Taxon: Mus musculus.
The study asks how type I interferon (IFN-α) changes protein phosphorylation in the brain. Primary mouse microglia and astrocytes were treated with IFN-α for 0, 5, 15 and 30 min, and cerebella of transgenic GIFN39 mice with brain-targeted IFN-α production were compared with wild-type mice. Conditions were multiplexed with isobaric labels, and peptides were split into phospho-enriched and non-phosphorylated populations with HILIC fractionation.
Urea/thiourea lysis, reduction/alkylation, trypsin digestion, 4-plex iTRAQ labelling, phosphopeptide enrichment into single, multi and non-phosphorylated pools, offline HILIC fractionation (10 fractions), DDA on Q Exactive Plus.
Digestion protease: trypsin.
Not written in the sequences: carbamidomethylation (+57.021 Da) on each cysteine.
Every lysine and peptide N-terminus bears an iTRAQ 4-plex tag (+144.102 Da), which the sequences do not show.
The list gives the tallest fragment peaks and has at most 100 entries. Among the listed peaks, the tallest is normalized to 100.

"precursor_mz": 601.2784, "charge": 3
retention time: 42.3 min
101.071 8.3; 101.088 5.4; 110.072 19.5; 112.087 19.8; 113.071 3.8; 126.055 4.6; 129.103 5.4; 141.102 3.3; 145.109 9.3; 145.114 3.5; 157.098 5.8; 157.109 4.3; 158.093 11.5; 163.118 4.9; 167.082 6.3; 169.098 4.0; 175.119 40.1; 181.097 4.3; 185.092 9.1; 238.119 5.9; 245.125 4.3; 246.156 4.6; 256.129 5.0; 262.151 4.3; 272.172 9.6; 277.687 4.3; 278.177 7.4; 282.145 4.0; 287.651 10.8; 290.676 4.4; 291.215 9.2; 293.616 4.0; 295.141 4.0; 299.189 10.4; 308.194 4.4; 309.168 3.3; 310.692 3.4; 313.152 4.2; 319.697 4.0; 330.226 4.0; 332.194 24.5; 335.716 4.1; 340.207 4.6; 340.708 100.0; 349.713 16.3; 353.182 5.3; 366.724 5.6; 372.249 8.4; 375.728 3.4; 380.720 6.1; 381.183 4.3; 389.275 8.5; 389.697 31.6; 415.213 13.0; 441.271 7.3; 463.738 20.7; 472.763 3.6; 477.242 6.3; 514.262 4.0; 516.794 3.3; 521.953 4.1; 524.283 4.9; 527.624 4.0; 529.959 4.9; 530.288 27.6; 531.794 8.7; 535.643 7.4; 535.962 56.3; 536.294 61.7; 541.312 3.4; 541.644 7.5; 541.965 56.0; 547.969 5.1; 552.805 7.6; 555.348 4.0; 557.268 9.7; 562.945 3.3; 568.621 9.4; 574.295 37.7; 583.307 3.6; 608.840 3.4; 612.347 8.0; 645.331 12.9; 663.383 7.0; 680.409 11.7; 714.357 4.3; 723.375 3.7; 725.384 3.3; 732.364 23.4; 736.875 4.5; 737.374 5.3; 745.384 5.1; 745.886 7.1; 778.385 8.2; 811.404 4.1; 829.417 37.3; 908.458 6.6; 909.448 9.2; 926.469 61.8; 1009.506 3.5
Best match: ARS[Phospho]RT[Phospho]PPSAPSQSR 0.99
Modifications: phosphorylation on S3 and phosphorylation on T5
Calculated monoisotopic mass: 1800.8155 Da
Mass error: -1.2 ppm
From protein: Serine/arginine repetitive matrix protein 2 (Srrm2, Q8BTI8)
Taxon: Mus musculus
Labelled peaks:
mz,ion
175.119,y1 +R
262.151,y2 +S
477.242,y4 +SQ
574.295,y5 +P
287.651,y5++
645.331,y6 +A
732.364,y7 +S
829.417,y8 +P
415.213,y8++
926.469,y9 +P
463.738,y9++
372.249,b2 +AR
157.109,y1-H2O
158.093,y1-NH3
245.125,y2-NH3
557.268,y5-NH3
714.357,y7-H2O
811.404,y8-H2O
908.458,y9-H2O
909.448,y9-NH3
1009.506,y10-H3PO4
583.307,y11-H3PO4++
441.271,b3-H3PO4
299.189,b4-H3PO4++
778.385,b5-H3PO4
389.697,b5-H3PO4++
568.621,parent-H3PO4+++
238.119,PSA-H2O internal
256.129,PSA internal
282.145,PPS internal
295.141,PSQ-H2O internal
313.152,PSQ internal
353.182,PPSA internal
101.071,imm(Q)
112.087,imm(R-NH3)
145.109,intact tag